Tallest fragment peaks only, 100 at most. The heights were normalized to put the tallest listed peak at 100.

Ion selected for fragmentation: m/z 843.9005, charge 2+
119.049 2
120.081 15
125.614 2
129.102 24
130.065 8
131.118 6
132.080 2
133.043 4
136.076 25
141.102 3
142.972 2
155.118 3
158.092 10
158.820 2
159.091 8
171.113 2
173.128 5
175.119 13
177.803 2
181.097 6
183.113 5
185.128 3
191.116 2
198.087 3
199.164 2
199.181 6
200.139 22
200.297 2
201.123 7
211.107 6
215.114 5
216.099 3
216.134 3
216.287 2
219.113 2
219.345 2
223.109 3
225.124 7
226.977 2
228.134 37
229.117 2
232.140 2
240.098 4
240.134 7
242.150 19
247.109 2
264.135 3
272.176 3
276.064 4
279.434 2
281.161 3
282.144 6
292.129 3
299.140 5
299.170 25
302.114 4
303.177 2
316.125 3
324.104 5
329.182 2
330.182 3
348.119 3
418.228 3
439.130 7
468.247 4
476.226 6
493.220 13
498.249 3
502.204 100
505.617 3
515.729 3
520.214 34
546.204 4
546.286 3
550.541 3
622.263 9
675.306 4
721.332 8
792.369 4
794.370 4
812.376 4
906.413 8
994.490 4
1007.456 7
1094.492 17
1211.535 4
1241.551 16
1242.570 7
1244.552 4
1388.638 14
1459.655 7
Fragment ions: 175.119 y1; 493.220 y4; 622.263 y5; 721.332 y6; 792.369 y7; 906.413 y8; 1007.456 y9; 1094.492 y10; 1241.551 y11; 1388.638 y12; 1459.655 y13; 228.134 b2; 299.170 b3; 158.092 y1-NH3; 211.107 b2-NH3; 281.161 b3-H2O; 282.144 b3-NH3; 200.139 a2; 120.081 imm. F; 133.043 imm. C(cam)
Shortlist:
1. NLAFFSTNAVEGTC[+57.0215]R [secure]
Modifications: carbamidomethylation on C14
Monoisotopic mass: 1685.7832 Da
Precursor mass error: +2.0 ppm
Cleavages seen: 11 of 14
From protein: Sodium/potassium-transporting ATPase subunit alpha (RRG08_063523, A0AAE1B364)
Taxon: Elysia crispata
Order taken from the database: N1-L2, G12-C14

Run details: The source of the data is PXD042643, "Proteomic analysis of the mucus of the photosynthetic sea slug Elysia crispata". The origin of the sample is Elysia crispata. The sample: material: mucus; time: adult. Proteins were digested with trypsin. Setup: Q Exactive, HCD.